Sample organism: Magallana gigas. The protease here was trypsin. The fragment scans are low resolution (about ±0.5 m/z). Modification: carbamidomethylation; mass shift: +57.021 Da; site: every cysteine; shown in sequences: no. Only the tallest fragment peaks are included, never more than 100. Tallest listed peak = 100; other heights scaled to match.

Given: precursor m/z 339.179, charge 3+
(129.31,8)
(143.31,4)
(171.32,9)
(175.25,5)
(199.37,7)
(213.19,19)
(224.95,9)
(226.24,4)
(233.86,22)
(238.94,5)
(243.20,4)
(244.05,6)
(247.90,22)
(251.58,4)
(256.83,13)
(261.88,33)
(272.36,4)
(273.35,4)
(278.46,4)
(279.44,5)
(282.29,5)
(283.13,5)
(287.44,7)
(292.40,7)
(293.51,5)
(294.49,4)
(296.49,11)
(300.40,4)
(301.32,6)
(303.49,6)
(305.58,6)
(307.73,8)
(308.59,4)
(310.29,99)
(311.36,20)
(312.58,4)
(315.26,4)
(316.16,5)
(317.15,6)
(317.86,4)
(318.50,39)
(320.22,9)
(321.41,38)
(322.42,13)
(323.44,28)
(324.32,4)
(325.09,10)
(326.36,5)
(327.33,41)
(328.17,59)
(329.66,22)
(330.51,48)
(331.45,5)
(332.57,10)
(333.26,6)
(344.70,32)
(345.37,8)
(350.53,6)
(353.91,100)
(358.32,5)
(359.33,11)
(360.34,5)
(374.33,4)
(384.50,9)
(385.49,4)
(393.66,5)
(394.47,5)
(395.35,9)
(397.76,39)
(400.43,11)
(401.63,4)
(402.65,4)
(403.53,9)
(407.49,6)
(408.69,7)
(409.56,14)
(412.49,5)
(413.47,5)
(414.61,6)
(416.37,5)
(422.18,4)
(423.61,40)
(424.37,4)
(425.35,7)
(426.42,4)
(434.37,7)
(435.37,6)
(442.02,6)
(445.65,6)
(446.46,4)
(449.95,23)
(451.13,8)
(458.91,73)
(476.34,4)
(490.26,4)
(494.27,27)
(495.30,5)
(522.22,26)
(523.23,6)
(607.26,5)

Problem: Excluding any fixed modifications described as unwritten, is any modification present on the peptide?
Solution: No modification to report.

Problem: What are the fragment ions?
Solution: y2+ 310.29, y3++ 213.19, y4+ 522.22, y4++ 261.88, y7++ 409.56, y8++ 458.91, b5+ 494.27, b5++ 247.90, b7++ 353.91, b6++ or y5-H2O++ 296.49, b5+ 13C 495.30, y4+ 13C 523.23

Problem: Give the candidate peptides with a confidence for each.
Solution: VVHASPDYK
How sure: 99%

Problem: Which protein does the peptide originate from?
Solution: Uncharacterized protein (A0A8W8IGZ7), residues 96 to 104 (not unique: other genes encoding it, 2).

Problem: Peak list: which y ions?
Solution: y2, y3, y4, y7 and y8.

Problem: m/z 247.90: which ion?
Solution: Assignment for m/z 247.90: b5++, i.e. the first 5 residues (VVHAS), charge 2+.